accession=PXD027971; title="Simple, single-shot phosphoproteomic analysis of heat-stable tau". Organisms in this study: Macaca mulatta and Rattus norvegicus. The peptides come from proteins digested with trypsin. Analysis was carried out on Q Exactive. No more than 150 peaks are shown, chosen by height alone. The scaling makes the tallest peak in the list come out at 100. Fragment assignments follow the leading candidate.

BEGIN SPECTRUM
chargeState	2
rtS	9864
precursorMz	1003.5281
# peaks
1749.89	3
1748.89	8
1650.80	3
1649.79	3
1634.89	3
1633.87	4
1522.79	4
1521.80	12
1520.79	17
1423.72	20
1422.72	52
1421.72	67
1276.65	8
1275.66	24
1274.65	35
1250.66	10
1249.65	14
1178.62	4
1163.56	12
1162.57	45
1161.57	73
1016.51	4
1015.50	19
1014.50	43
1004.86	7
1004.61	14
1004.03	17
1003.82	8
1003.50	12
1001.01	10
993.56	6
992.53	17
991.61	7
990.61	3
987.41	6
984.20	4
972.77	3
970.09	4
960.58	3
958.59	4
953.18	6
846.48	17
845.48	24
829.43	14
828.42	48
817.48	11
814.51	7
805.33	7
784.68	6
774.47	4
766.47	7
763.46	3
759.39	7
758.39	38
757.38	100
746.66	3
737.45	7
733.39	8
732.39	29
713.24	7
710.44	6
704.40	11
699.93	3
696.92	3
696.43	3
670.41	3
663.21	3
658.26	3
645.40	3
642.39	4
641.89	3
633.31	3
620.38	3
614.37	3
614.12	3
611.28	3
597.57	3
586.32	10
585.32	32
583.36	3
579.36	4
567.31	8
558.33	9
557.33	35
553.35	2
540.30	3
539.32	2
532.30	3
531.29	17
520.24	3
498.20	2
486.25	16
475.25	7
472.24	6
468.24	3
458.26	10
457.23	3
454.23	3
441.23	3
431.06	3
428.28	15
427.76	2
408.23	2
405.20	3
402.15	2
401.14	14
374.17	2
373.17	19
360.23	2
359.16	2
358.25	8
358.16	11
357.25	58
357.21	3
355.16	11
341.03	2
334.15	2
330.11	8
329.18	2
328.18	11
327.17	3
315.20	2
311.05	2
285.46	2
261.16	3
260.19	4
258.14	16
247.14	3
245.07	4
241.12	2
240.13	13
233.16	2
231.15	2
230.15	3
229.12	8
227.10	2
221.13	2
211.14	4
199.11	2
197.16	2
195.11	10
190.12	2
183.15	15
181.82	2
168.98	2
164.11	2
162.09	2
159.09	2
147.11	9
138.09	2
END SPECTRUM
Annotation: [(147.11, "y1"), (260.19, "y2"), (357.25, "y3"), (428.28, "y4"), (531.29, "y5"), (757.38, "y7"), (828.42, "y8"), (1014.50, "y9"), (1161.57, "y10"), (1274.65, "y11"), (1421.72, "y12"), (1520.79, "y13"), (1633.87, "y14"), (1748.89, "y15"), (258.14, "b2"), (373.17, "b3"), (486.25, "b4"), (585.32, "b5"), (732.39, "b6"), (845.48, "b7"), (992.53, "b8"), (1178.62, "b9"), (1249.65, "b10"), (1649.79, "b14"), (240.13, "b2-H2O"), (241.12, "b2-NH3"), (355.16, "b3-H2O"), (468.24, "b4-H2O"), (567.31, "b5-H2O"), (230.15, "a2"), (458.26, "a4"), (557.33, "a5"), (817.48, "a7"), (183.15, "int PL-CO"), (199.11, "int PE-CO"), (211.14, "int PL"), (227.10, "int PE"), (229.12, "int DL"), (233.16, "int FI-CO"), (245.07, "int ED"), (247.14, "int VF"), (261.16, "int FI"), (328.18, "int DLV"), (330.11, "int PEC"), (334.15, "int FW"), (358.16, "int EDL"), (360.23, "int LVF"), (401.14, "int APEC"), (408.23, "int FIF"), (457.23, "int EDLV"), (475.25, "int DLVF"), (498.20, "int PECAP"), (611.28, "int PECAPL"), (159.09, "imm W"), (358.25, "y3 M+1"), (359.16, "int EDL M+1"), (374.17, "b3 M+1"), (402.15, "int APEC M+1"), (532.30, "y5 M+1"), (558.33, "a5 M+1"), (586.32, "b5 M+1"), (733.39, "b6 M+1"), (758.39, "y7 M+1"), (759.39, "y7 M+2"), (846.48, "b7 M+1"), (1015.50, "y9 M+1"), (1016.51, "y9 M+2"), (1162.57, "y10 M+1"), (1163.56, "y10 M+2"), (1250.66, "b10 M+1"), (1275.66, "y11 M+1"), (1276.65, "y11 M+2"), (1422.72, "y12 M+1"), (1423.72, "y12 M+2"), (1521.80, "y13 M+1"), (1634.89, "y14 M+1"), (1650.80, "b14 M+1"), (1749.89, "y15 M+1")]
Likeliest peptide: KEDLVFIFWAPECAPLK (almost certain)
Modifications: none
Elemental formula: C97H144N20O24S
Calculated monoisotopic mass: 2005.0383 Da
Mass error: +1.7 ppm
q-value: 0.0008
Measured neutral mass: 2005.042 Da